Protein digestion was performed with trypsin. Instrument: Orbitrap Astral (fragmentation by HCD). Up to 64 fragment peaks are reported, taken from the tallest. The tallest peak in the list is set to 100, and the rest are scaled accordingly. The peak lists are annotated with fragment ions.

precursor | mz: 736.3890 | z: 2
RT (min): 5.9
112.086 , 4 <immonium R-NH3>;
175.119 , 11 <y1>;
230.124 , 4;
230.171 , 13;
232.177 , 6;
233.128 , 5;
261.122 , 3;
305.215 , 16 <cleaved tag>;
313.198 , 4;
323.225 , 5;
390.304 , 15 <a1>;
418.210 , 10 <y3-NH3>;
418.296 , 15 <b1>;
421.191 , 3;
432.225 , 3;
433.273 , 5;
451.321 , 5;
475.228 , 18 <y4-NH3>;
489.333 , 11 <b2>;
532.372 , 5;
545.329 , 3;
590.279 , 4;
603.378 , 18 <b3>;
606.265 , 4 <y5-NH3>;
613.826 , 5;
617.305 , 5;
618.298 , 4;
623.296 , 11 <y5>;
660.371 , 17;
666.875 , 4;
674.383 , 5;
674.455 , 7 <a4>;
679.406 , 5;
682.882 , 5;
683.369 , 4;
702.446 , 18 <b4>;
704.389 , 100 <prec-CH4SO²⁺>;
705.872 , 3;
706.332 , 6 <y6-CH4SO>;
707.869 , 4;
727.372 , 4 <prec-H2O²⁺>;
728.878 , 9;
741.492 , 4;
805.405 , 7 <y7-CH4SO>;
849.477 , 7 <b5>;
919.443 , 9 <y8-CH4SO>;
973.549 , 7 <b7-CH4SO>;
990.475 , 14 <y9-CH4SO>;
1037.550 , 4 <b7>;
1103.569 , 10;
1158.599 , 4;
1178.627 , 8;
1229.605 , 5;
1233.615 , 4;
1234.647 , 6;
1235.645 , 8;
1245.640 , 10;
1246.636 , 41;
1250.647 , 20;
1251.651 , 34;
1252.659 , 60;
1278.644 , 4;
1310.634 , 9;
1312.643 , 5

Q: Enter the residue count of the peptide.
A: Residue count: 10.

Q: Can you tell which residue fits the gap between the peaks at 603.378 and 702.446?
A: For a gap of 99.068, the match is valine (V), with residue mass 99.068.

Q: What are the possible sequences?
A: (+304.21)-LANVM(+15.99)MGPYR - near certain